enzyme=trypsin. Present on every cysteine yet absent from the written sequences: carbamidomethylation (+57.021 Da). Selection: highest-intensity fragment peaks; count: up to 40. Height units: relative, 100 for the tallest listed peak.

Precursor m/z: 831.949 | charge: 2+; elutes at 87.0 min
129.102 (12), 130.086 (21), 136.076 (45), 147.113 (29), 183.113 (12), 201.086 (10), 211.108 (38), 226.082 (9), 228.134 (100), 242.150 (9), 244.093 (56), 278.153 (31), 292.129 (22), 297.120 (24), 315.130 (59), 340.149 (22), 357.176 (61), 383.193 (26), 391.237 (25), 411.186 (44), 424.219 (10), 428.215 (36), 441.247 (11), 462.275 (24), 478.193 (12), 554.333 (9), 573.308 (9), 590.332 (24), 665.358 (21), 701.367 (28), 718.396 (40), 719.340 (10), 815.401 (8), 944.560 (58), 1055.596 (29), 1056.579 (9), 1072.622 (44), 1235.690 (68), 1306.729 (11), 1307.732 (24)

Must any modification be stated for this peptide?
No, nothing to report.

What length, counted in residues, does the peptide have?
Residues: 15.

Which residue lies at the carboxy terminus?
Glycine (G)

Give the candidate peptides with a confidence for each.
LNEAYQILQTALKTG
How sure: 90%

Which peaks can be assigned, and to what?
immonium Y (136.076) | int. EA (201.086) | b_2-NH3 (211.108) | int. NE-H2O (226.082) | b_2 (228.134) | int. QI (242.150) | int. NE (244.093) | int. YQ (292.129) | int. NEA-H2O (297.120) | int. NEA (315.130) | b_3-NH3 (340.149) | b_3 (357.176) | b_4-NH3 (411.186) | b_4 (428.215) | int. NEAY (478.193) | y_6-NH3 (573.308) | y_6 (590.332) | y_7-NH3 (701.367) | y_7 (718.396) | b_6 (719.340) | b_7-NH3 (815.401) | y_9 (944.560) | y_10-NH3 (1055.596) | y_10 (1072.622) | y_11 (1235.690) | y_12 (1306.729)

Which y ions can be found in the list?
y6, y7, y9, y10, y11 and y12.

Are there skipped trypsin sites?
Missed cleavage count: 1; located after K13.

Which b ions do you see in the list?
b2, b3, b4 and b6.